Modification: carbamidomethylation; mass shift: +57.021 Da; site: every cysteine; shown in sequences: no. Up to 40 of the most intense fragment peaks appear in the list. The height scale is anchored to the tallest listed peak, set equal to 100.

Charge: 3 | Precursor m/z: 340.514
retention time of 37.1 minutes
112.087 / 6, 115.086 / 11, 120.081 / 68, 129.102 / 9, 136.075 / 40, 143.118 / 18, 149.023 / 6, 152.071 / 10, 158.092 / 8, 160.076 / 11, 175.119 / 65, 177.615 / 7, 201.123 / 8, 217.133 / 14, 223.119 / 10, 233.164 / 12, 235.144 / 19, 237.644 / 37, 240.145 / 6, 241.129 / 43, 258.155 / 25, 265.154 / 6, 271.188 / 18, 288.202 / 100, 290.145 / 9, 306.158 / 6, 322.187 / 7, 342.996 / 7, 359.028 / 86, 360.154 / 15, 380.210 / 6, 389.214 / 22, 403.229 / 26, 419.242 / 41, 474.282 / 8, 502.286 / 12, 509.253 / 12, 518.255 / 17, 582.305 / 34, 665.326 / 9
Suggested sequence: TRPFDDIR
Probability: 0.99
Modifications: none | Calculated monoisotopic mass: 1018.5196 Da | Bonds covered: 6 of 7 | From protein: Phospho-2-dehydro-3-deoxyheptonate aldolase (AXG93_4346s1040, A0A176WRX1) | Position in protein: 442-449 | Organism: Marchantia polymorpha | Residues whose order the peaks leave open: T1-R2
Assignments: imm R-NH3 112.09, imm F 120.08, y1-NH3 158.09, y1 175.12, b2-H2O 240.15, b2-NH3 241.13, b2 258.16, y2 288.20, internal PFD 360.15, y3 403.23, y4 518.26, y5 665.33

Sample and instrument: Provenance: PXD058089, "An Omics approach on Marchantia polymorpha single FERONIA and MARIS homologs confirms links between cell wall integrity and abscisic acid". This sample is of Marchantia polymorpha origin. Sample conditions: run type: fraction series; material: thallus with rhizoids; pooled conditions: Tak-1, Tak-2, Mpfer-1, Mpmri-1; extract: strong cation exchange fractionation; fraction: SCX fraction 8. The sample was digested using trypsin. The peptide ions were fragmented by HCD; the mass spectrometer was Q Exactive Plus.